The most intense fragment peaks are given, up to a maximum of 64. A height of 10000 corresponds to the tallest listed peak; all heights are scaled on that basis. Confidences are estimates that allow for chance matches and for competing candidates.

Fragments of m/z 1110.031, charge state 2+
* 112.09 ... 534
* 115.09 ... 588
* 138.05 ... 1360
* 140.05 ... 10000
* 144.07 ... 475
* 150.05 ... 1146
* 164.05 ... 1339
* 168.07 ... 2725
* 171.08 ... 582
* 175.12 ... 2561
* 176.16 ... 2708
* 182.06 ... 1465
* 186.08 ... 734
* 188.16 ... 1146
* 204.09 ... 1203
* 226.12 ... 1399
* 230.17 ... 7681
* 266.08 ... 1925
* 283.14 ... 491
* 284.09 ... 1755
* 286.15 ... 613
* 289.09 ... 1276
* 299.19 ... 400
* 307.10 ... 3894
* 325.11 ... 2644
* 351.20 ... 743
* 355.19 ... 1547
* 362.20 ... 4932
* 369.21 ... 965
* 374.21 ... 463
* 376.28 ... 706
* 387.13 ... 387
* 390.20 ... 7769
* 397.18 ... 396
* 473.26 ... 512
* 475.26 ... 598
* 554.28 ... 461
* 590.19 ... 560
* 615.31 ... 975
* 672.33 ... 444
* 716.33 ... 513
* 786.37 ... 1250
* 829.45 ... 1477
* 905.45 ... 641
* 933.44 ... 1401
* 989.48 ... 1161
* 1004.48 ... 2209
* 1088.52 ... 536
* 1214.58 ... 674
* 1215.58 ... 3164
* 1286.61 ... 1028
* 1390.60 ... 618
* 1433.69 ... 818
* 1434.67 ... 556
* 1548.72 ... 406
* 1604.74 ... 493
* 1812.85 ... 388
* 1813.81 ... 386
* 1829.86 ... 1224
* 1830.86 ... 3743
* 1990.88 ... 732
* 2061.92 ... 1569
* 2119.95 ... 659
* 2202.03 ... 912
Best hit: (tmt)-C(cam)PQGNFAPQ(deam)C(cam)PGTVTAQR
Assignment confidence: confident
Mods: a TMT 6/10/11-plex tag on the N-terminus, carbamidomethylation on C1, deamidation on Q9 and carbamidomethylation on C10; Cleavages seen: 11 of 17; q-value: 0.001; Protein match: EGF-like domain-containing protein (NEMVEDRAFT_v1g24372, A7SBY7); Taxon: Nematostella vectensis; Observed mass: 2218.047 Da
Peak annotations:
175.12,y1 +R
374.21,y3 +AQ
475.26,y4 +T
829.45,y8
989.48,y9 +C(cam)
1215.58,y11 +PQ(deam)
1286.61,y12 +A
1433.69,y13 +F
1604.74,y15 +GN
1829.86,y17 +PQ
390.20,b1 +(tmt)-C(cam)
615.31,b3 +PQ
672.33,b4 +G
786.37,b5 +N
933.44,b6 +F
1004.48,b7 +A
1390.60,b10 +PQ(deam)C(cam)
286.15,y2-NH3
362.20,a1
905.45,a6
283.14,int. PQG
355.19,int. PGTV
387.13,int. PQ(deam)C(cam)
397.18,int. PQGN
112.09,imm(R-NH3)
230.17,intact tag

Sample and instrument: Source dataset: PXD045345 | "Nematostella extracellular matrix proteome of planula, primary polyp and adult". Taxonomy: Nematostella vectensis. Sample conditions: material: decellularized mesoglea (extracellular matrix). The protease used was trypsin. Note that the instrument was Q Exactive.